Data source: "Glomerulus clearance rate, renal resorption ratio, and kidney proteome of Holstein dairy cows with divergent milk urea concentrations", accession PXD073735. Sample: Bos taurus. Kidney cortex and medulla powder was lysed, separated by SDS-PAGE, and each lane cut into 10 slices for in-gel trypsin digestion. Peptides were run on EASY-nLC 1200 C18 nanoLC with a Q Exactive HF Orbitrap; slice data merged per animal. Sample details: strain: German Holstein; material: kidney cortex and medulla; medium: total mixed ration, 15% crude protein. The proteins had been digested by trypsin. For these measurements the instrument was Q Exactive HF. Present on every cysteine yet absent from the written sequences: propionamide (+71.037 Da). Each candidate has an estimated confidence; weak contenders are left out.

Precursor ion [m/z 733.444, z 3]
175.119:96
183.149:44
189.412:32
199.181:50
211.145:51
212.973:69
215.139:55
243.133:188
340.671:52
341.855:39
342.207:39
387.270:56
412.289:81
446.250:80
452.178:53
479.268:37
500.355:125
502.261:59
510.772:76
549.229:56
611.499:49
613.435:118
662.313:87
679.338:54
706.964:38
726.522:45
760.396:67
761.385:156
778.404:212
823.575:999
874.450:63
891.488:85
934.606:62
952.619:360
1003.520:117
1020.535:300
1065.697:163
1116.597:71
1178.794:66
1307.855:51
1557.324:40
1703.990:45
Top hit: QPENPLVLELLEPLLLVIR (confidence 99%)
Elemental formula: C103H176N24O28
Calculated mass: 2197.3086 Da
Matched intensity: 83%
Taxon: Bos taurus
Neutral mass: 2197.310 Da
Annotation:
- 175.12: y1
- 183.15: internal PL-28
- 211.15: internal PL
- 215.14: internal LE-28
- 243.13: internal LE
- 387.27: y3
- 412.29: y7(2+)
- 452.18: b4-17
- 500.36: y4
- 549.23: b5-17
- 613.44: y5
- 662.31: b6-17
- 679.34: b6
- 726.52: y6
- 760.40: b7-18
- 761.39: b7-17
- 778.40: b7
- 823.58: y7
- 874.45: b8-17
- 891.49: b8
- 934.61: y8-18
- 952.62: y8
- 1003.52: b9-17
- 1020.54: b9
- 1065.70: y9
- 1116.60: b10-17
- 1178.79: y10